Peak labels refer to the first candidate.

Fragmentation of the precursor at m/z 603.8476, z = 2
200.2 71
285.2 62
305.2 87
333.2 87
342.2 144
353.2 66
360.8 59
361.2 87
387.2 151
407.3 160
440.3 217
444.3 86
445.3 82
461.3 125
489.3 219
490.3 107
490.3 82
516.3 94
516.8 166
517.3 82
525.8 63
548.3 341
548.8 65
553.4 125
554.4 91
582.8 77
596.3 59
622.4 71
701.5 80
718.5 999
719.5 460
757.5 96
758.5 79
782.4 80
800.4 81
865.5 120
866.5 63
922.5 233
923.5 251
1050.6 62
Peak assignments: y3 +KIF 407.3, y6 +PTI 718.5, y7 +F 865.5, y8 +G 922.5, y9 +Q 1050.6, y9^2+ 525.8, b3 +GVQ 285.2, b4 +G 342.2, b5 +F 489.3, b8 +PTI 800.4, y6-NH3 701.5, y9-H2O^2+ 516.8, b8-H2O 782.4, a5 461.3, y6 iso1 719.5, y7 iso1 866.5
Best candidate: GVQGFPTIKIF
Reliability: near certain
Modified residues: none
Precursor error: -0.2 ppm
Matched intensity: 54%
Bonds covered: 5 of 10
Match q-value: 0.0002
Protein's organism: Homo sapiens
Measured neutral mass: 1205.681 Da

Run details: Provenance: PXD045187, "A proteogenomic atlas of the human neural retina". Material from Homo sapiens was analysed. Sample details: material: neural retina; clinical group: healthy (no visual impairment). Digestion protease: chymotrypsin. What were the spectra measured on? timsTOF Pro 2. Fragment masses are of low resolution, good to about 0.5 m/z.